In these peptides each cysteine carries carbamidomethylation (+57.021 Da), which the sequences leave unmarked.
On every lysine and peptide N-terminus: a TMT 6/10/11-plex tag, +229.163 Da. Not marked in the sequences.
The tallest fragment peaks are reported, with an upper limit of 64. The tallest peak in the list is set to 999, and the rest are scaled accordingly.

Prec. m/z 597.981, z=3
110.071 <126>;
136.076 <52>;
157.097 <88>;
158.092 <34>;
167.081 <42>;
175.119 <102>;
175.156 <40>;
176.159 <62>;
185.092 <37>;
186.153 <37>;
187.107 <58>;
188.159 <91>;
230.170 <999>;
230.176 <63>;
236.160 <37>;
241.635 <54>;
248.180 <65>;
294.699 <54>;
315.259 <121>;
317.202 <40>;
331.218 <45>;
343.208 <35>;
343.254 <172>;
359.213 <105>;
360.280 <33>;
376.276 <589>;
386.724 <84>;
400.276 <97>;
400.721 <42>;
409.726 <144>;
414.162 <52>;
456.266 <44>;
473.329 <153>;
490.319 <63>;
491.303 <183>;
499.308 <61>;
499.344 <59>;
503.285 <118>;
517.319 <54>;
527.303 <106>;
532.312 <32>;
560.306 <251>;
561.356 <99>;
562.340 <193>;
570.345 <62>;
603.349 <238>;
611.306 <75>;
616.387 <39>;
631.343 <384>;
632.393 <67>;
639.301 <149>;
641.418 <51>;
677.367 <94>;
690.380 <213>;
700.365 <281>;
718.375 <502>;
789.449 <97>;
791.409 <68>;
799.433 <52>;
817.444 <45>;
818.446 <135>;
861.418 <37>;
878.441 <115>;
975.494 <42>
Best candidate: LCGASVPSNDADK (0.99)
Modifications: only the fixed ones
Chemical formula: C69[13C]8H128N18[15N]2O26S
Theoretical neutral mass: 1790.9238 Da
Matched intensity: 66%
Cleavages seen: 12 of 12
Explained peaks: 157.10 [internal-PS-CO], 167.08 [internal-PS-H2O], 185.09 [internal-PS], 187.11 [internal-SV], 230.17 [cleaved tag], 315.26 [a1], 343.25 [b1], 376.28 [y1], 414.16 [internal-PSND], 491.30 [y2], 503.29 [b2], 532.31 [a3], 560.31 [b3], 562.34 [y3], 603.35 [a4], 631.34 [b4], 677.37 [y4], 690.38 [a5], 700.37 [b5-H2O], 718.38 [b5], 789.45 [a6], 791.41 [y5], 799.43 [b6-H2O], 817.44 [b6], 861.42 [y6-NH3], 878.44 [y6], 975.49 [y7]

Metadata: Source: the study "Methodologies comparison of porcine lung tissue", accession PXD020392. The sample analysed here came from Sus scrofa domesticus. Recorded for this sample: material: lung tissue; tmt mix: control and hydrogen sulfide inhalation lung samples; fraction: fraction 4. Digestion of the proteins employed trypsin. Note that the data were acquired on Orbitrap Fusion Lumos with HCD fragmentation.